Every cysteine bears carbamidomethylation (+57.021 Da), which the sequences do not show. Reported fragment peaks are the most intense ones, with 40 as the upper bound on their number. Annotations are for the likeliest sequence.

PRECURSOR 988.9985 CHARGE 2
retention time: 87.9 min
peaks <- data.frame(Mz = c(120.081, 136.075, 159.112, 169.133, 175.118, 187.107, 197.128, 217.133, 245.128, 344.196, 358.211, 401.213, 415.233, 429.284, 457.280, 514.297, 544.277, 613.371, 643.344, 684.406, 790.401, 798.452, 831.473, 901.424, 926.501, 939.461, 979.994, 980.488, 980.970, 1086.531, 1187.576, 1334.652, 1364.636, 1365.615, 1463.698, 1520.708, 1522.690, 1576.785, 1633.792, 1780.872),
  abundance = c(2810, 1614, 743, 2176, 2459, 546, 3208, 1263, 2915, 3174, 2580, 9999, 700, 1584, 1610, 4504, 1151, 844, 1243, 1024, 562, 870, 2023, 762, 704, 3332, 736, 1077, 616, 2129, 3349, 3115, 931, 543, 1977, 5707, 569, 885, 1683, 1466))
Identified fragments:
- 401.21: y3
- 1520.71: y13
- 514.30: b5
- 1187.58: y10
- 939.46: y16^2+
- 197.13: b2
- 344.20: b3
- 1334.65: y11
- 245.13: PF internal
- 120.08: imm. F
- 358.21: PFL internal
- 175.12: y1
- 169.13: a2
- 1086.53: y9
- 1463.70: b13
- 1633.79: y14
- 457.28: b4
- 429.28: a4
- 1780.87: y15
- 217.13: PF-28 internal
- 643.34: b6
- 544.28: PFLGE internal
- 980.49: precursor-17^2+
- 684.41: y6
- 1364.64: b12
- 1576.79: b14
- 798.45: y7
- 613.37: y5
- 979.99: precursor-18^2+
- 926.50: y8
- 415.23: PFLG internal
- 790.40: b7
Top candidate: VPFLGEFTCQNAVLPER, 99%
PTMs: only the fixed ones; Chemical formula: C89H137N23O26S; Monoisotopic mass: 1975.9826 Da; Error: -0.1 ppm; Bond coverage: 15 of 16; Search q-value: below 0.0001; Source protein: AB hydrolase-1 domain-containing protein (AXG93_2818s1040, A0A176VXD8); Organism: Marchantia polymorpha; Precursor neutral mass: 1975.982 Da; Order not shown by the fragments: P15-E16

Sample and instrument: The sample derives from Marchantia polymorpha. Experimental condition: run type: fraction series; material: thallus with rhizoids; pooled conditions: Tak-1, Tak-2, Mpfer-1, Mpmri-1; extract: strong cation exchange fractionation; fraction: SCX fraction 8. Digestion: trypsin. MS/MS on Q Exactive Plus, fragmentation by HCD.